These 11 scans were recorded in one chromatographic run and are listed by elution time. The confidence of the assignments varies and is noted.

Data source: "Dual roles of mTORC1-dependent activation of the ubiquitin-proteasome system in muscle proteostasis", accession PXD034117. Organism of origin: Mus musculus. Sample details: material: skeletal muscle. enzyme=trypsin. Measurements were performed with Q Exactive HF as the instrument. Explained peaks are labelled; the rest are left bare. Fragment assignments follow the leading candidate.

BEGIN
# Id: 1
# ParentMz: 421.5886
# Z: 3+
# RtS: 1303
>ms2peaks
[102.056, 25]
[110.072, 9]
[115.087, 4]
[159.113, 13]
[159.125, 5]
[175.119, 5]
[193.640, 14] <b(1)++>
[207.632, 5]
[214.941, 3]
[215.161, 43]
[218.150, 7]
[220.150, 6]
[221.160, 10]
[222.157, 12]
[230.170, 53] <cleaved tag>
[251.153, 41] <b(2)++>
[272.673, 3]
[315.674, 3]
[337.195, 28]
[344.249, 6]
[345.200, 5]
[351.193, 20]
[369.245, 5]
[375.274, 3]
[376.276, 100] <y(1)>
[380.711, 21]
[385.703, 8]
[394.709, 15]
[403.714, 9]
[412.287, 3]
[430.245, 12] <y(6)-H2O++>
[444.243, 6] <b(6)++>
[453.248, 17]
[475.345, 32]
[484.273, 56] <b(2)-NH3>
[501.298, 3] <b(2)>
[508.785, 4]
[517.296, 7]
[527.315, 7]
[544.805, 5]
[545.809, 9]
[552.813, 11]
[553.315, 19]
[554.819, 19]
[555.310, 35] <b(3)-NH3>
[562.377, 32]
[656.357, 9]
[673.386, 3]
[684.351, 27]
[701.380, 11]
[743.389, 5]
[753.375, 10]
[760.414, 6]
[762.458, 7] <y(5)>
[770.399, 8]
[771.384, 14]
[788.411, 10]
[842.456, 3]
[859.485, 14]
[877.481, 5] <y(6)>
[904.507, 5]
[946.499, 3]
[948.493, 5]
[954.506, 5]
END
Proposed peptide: (tmt)-RDADSLK(tmt), 0.35; other, 0.65

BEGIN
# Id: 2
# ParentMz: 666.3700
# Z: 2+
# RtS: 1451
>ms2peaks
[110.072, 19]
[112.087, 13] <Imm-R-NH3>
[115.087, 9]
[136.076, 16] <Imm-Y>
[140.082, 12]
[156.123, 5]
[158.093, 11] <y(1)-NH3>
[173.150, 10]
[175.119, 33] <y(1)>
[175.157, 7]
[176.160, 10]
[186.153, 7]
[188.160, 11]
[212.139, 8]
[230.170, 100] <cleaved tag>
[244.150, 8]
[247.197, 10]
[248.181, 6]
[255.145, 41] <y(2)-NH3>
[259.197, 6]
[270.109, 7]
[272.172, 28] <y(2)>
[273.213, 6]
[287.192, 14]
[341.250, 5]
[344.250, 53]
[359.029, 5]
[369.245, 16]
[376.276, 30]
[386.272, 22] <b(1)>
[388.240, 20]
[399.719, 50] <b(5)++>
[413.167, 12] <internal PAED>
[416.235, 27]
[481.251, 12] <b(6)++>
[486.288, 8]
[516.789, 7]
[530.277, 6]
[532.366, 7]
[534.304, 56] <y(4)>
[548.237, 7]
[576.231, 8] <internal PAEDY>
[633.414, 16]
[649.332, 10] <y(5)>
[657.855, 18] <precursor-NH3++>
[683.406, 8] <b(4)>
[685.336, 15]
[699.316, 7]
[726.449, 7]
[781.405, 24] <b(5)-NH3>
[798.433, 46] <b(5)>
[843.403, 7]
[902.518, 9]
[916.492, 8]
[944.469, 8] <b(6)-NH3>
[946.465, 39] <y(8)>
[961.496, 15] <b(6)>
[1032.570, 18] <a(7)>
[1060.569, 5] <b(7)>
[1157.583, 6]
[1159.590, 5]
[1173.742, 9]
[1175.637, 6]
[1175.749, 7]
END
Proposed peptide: (tmt)-RPAEDYVPR, 0.99
Modified residues: a TMT 6/10/11-plex tag on the N-terminus | Error: +4.4 ppm

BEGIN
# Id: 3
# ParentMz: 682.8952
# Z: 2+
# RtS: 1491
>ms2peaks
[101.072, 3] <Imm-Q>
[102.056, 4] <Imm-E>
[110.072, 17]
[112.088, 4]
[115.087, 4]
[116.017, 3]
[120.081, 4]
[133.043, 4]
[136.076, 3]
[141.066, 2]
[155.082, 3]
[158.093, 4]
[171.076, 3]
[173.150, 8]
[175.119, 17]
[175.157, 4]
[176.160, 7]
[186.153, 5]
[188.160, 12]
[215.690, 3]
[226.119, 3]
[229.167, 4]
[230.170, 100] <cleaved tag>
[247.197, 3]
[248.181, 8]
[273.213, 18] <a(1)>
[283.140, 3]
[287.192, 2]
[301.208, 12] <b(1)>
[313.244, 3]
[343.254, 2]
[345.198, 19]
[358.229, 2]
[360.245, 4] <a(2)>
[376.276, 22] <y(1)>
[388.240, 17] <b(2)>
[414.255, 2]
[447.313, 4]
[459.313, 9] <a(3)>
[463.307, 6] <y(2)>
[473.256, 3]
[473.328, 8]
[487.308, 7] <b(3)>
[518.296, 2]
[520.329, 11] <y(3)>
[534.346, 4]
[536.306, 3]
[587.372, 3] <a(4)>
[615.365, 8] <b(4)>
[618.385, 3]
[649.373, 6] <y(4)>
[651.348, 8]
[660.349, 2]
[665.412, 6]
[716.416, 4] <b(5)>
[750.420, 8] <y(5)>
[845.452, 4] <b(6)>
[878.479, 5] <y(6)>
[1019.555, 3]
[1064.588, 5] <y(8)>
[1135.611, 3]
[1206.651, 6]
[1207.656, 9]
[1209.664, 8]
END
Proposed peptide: (tmt)-ASVQTEGSK(tmt), 0.99
Modified residues: a TMT 6/10/11-plex tag on the N-terminus and a TMT 6/10/11-plex tag on K9 | Error: +3.3 ppm

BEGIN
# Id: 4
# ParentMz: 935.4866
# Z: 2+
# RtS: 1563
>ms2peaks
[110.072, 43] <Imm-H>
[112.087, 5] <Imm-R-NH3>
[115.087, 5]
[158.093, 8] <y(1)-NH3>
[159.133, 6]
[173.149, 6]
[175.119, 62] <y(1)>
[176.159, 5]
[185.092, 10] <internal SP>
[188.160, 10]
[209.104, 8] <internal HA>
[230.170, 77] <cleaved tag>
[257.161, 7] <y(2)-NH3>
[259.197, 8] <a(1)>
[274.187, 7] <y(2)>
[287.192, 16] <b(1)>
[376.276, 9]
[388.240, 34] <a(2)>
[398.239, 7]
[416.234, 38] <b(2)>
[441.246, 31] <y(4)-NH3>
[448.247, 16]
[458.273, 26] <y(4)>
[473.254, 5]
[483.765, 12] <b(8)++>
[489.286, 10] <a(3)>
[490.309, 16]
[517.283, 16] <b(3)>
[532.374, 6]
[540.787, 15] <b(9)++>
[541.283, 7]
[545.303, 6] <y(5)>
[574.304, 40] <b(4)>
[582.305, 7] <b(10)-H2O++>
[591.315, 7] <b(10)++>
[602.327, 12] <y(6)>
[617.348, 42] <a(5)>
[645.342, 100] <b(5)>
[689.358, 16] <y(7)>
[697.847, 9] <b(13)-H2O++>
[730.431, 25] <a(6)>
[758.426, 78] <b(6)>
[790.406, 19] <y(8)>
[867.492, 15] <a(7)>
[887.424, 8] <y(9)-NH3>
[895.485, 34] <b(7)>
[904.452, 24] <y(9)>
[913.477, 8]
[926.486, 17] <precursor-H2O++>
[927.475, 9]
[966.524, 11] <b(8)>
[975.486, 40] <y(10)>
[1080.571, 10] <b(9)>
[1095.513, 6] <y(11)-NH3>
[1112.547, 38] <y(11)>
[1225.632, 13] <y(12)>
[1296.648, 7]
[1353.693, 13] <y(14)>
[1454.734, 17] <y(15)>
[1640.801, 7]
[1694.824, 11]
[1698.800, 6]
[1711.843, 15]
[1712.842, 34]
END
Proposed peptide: (tmt)-GETGALHANTSGSPSVR, 0.99
Modified residues: a TMT 6/10/11-plex tag on the N-terminus | Error: +2.3 ppm

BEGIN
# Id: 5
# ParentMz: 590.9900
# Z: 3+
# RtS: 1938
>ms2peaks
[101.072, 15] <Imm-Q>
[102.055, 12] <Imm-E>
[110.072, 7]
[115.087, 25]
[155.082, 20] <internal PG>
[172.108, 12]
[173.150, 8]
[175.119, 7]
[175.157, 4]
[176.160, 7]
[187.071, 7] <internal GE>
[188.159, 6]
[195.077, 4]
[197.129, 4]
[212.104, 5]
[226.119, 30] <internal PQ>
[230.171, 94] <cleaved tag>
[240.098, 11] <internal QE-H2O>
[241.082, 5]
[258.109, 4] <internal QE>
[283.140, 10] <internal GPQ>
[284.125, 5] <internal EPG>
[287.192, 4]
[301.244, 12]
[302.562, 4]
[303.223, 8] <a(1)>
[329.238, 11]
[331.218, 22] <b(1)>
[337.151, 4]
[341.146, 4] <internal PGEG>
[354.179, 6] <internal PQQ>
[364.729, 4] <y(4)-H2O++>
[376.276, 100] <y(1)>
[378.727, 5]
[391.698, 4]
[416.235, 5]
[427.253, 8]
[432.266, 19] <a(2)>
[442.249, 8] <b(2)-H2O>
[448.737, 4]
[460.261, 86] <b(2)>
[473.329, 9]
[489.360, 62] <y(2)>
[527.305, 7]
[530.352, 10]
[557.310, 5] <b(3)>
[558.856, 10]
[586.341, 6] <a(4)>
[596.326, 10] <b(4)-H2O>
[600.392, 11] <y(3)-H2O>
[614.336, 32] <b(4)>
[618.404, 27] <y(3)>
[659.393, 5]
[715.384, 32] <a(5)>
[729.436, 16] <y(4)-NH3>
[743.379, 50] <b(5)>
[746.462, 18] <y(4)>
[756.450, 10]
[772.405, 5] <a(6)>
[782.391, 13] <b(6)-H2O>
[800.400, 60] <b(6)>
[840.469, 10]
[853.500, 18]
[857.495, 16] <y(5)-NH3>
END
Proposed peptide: (tmt)-TEPGEGPQQEIK(tmt), 0.90
Modified residues: a TMT 6/10/11-plex tag on the N-terminus and a TMT 6/10/11-plex tag on K12 | Error: -4.7 ppm
Probably mixed in: (tmt)-VPPEGPK(tmt) [z=2] - 473.329 -> y(2) | 530.352 -> y(3) | 659.393 -> y(4) | 756.450 -> y(5) | 853.500 -> y(6)

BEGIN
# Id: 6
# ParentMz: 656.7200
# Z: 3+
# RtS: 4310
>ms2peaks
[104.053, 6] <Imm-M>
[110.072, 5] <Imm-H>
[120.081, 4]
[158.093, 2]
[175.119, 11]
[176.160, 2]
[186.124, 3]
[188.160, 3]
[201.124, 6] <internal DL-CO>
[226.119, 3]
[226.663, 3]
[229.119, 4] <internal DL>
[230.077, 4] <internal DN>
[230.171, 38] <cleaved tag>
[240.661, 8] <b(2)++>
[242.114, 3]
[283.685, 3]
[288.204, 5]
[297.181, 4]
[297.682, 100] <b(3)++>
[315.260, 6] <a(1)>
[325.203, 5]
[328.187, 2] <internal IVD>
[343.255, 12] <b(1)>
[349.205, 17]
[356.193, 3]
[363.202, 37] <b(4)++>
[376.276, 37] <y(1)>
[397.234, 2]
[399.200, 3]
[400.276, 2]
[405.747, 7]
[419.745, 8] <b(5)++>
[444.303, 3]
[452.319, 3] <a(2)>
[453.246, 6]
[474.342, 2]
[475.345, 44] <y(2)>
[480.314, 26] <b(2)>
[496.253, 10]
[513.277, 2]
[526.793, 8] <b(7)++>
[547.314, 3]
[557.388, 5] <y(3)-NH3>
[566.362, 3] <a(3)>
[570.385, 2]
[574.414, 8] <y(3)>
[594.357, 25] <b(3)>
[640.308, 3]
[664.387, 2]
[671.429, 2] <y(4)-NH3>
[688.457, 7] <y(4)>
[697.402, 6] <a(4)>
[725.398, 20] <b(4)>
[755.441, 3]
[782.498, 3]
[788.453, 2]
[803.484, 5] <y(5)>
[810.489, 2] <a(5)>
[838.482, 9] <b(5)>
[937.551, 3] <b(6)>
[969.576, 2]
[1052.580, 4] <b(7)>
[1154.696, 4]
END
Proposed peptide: (tmt)-LHNMIVDLDNVVK(tmt), 0.99
Modified residues: a TMT 6/10/11-plex tag on the N-terminus and a TMT 6/10/11-plex tag on K13 | Error: +5.2 ppm

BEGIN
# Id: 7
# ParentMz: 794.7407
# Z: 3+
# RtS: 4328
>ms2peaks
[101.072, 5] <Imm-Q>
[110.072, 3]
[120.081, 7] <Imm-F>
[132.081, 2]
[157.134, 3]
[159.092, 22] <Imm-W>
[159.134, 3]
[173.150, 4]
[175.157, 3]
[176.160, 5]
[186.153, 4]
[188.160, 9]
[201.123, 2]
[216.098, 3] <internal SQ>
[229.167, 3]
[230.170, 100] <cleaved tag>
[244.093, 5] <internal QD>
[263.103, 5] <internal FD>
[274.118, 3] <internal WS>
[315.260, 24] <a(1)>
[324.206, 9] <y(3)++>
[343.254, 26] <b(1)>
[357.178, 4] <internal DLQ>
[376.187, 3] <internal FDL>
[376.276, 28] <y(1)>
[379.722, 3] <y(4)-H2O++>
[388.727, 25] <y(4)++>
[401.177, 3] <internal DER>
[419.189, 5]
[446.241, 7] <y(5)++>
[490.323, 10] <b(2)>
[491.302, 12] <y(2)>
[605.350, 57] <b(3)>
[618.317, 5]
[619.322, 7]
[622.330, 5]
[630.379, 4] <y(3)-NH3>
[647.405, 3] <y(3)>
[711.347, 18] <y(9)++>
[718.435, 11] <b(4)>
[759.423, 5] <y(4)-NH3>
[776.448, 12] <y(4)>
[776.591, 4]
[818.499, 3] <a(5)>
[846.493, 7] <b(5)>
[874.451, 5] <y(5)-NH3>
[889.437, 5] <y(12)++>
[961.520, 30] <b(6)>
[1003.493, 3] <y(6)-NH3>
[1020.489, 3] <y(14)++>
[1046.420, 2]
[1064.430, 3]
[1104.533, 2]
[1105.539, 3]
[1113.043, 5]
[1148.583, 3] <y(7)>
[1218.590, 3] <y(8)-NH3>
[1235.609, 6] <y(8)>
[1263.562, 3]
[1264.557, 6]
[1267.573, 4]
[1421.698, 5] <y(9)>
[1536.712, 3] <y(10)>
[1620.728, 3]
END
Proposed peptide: (tmt)-IFDLQDWSQEDERDK(tmt), 0.99
Modified residues: a TMT 6/10/11-plex tag on the N-terminus and a TMT 6/10/11-plex tag on K15 | Error: +4.1 ppm

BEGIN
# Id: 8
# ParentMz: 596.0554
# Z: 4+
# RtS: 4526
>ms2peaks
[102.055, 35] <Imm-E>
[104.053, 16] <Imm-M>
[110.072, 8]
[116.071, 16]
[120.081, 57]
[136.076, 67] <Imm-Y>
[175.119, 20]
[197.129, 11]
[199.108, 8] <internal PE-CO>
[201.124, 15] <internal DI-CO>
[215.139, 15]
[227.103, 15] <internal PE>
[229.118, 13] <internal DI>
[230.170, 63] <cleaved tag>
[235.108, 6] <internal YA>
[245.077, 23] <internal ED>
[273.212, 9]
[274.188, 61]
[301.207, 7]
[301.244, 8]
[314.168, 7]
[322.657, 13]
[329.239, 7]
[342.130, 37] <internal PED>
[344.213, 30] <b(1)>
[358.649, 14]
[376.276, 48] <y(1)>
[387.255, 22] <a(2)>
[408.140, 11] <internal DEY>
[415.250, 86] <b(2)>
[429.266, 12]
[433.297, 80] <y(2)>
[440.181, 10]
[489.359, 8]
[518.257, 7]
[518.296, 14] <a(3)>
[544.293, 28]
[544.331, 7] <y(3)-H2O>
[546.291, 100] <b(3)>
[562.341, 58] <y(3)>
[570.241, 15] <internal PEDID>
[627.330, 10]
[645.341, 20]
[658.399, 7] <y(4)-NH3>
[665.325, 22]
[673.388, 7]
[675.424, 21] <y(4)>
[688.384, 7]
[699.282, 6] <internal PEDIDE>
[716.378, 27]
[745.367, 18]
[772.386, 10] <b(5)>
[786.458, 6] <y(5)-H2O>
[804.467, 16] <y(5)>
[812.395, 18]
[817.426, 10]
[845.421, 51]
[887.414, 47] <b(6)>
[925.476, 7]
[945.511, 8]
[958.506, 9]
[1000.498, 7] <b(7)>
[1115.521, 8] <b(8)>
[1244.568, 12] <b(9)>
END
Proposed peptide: (tmt)-NAMPEDIDEYAVEIEGK(tmt), 0.99
Modified residues: a TMT 6/10/11-plex tag on the N-terminus and a TMT 6/10/11-plex tag on K17 | Error: +2.1 ppm

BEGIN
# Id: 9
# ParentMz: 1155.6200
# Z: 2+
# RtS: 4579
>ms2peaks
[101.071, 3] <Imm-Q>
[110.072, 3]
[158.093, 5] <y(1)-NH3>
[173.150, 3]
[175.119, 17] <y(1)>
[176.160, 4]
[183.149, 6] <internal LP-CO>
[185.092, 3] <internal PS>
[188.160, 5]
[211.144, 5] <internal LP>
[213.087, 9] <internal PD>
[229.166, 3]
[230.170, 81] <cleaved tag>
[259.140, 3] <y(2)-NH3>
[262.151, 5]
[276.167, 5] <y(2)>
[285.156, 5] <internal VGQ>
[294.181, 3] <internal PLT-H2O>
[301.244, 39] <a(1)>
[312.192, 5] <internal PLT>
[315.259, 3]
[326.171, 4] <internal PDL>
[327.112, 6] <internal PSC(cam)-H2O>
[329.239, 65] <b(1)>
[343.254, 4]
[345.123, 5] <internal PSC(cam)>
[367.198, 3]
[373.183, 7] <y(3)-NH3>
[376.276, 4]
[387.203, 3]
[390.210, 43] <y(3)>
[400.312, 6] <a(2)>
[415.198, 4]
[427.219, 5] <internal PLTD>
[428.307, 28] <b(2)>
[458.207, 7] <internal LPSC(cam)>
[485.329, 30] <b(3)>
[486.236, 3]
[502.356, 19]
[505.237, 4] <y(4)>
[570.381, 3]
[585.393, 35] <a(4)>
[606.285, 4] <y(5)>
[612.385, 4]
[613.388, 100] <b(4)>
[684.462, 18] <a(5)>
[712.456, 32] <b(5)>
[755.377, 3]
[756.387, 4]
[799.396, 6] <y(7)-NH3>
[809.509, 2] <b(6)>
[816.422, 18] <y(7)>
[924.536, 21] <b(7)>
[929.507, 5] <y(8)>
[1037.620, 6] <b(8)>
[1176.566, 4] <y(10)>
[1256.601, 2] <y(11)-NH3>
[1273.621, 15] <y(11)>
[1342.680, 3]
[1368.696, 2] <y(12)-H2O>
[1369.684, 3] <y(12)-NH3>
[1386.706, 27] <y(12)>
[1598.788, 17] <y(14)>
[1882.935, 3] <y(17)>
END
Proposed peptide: (tmt)-VVGQVPDLPSC(cam)LPLTDNTR, 0.99
Modified residues: a TMT 6/10/11-plex tag on the N-terminus and carbamidomethylation on C11 | Error: +0.1 ppm

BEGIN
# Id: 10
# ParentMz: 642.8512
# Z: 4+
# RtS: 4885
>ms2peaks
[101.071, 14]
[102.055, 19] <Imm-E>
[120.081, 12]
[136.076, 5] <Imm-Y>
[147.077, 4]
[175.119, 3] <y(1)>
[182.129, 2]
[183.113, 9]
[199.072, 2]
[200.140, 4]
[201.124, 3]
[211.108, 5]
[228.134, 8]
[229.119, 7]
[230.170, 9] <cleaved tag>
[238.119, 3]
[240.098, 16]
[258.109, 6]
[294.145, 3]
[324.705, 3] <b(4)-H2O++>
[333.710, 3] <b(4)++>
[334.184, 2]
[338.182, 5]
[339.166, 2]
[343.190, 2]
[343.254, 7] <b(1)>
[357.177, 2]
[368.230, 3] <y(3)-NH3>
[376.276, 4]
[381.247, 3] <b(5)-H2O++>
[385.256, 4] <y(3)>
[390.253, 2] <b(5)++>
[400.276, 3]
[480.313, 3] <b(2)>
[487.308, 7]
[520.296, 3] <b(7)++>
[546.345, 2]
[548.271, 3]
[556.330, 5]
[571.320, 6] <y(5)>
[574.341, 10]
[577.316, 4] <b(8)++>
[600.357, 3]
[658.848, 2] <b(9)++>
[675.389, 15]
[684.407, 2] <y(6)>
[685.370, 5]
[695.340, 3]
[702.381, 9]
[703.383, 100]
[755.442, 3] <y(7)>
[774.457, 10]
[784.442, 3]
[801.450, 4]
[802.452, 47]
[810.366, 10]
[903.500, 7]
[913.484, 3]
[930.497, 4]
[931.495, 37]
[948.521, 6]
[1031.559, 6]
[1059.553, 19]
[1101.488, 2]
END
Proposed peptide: (tmt)-LHVSLMENYPGTLEALGEPIR, 0.90
Modified residues: a TMT 6/10/11-plex tag on the N-terminus | Error: +5.3 ppm

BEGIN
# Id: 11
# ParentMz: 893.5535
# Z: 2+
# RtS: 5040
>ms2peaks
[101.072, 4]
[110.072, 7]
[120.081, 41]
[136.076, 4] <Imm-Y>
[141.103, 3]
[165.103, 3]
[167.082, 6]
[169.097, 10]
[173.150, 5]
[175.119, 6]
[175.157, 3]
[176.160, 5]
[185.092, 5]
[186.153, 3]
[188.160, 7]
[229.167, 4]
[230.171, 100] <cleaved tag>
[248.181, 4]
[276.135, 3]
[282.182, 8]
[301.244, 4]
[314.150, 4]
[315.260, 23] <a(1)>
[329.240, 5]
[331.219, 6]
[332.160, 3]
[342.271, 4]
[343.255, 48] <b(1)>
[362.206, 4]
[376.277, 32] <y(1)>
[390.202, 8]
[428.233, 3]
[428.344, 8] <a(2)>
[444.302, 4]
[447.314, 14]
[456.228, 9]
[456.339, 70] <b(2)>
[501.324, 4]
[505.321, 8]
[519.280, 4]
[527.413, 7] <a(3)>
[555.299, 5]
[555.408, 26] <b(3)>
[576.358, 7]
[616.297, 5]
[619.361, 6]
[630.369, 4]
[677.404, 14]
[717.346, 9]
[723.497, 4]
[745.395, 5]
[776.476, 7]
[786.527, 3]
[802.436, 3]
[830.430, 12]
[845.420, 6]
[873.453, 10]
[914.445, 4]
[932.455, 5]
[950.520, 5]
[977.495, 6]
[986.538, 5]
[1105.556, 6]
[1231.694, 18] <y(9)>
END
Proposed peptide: (tmt)-ILVPSTGYPRPK(tmt), 0.85; other, 0.15
Modified residues: a TMT 6/10/11-plex tag on the N-terminus and a TMT 6/10/11-plex tag on K12 | Error: +0.3 ppm